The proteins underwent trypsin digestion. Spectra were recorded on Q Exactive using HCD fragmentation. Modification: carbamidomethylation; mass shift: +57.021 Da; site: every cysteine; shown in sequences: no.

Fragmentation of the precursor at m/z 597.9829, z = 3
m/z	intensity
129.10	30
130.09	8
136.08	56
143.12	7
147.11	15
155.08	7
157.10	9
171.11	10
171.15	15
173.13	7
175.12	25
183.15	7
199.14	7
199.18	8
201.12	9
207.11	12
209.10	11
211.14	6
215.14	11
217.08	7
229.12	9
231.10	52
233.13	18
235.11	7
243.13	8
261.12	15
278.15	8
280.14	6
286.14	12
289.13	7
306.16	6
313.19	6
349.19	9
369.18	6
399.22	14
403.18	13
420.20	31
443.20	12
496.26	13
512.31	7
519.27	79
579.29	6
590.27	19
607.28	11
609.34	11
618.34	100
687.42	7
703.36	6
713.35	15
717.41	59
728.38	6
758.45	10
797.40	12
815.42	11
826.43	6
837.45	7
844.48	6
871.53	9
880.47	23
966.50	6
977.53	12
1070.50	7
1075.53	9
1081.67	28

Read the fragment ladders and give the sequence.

At charge 3+, a precursor m/z of 597.9829 gives a neutral mass of 1790.927 Da.

Start at 19.018 (water plus a proton) and follow the y series from the C-terminus:
y1 175.12: +156.10 = R
y2 306.16: +131.04 = M
y3 420.20: +114.04 = N
y4 519.27: +99.07 = V
y5 618.34: +99.07 = V
y6 717.41: +99.07 = V
y7 880.47: +163.06 = Y
y8 977.53: +97.06 = P
The last y ion falls 814.40 short of MH+, which corresponds to residues left unassigned

b series | from N-terminus | start H+ (1.007):
b2 171.11: +170.10 = a gap that may be A + V, or G + L/I (this step gives no order)
b4 399.22: +228.11 = a gap that may be D + L/I, or E + V, or M + P (this step gives no order)
b5 512.31: +113.09 = L/I
b7 728.38: +216.07 = a gap that may be D + T, or E + S (this step gives no order)
b8 815.42: +87.04 = S
b10 1075.53: +260.11 = a gap that may be L/I + M(+15.99), or P + Y (this step gives no order)

Together the steps give [gap 170.10][gap 228.11]L[gap 216.07]SPYVVVNMR, with each open stretch written as its mass. L is written for L/I.

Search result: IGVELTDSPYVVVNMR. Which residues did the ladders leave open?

- IG: calculated 170.106, observed 170.10
- VE: calculated 228.111, observed 228.11
- TD: calculated 216.075, observed 216.07
The whole peptide comes to 1790.924 Da, against 1790.927 measured.

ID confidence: 99%
Assignments: 129.10: internal GV-CO, 136.08: imm. Y, 143.12: a2, 157.10: internal GV, 171.11: b2, 171.15: internal VV-CO, 175.12: y1, 199.14: internal VV, 201.12: internal VE-CO, 215.14: internal LT, 217.08: internal TD, 229.12: internal VE, 233.13: internal PY-CO, 243.13: internal EL, 261.12: internal PY, 286.14: internal GVE, 289.13: y2-NH3, 306.16: y2, 313.19: internal VVN, 399.22: b4, 403.18: y3-NH3, 420.20: y3, 512.31: b5, 519.27: y4, 618.34: y5, 717.41: y6, 728.38: b7, 797.40: b8-H2O, 815.42: b8, 880.47: y7, 977.53: y8, 1075.53: b10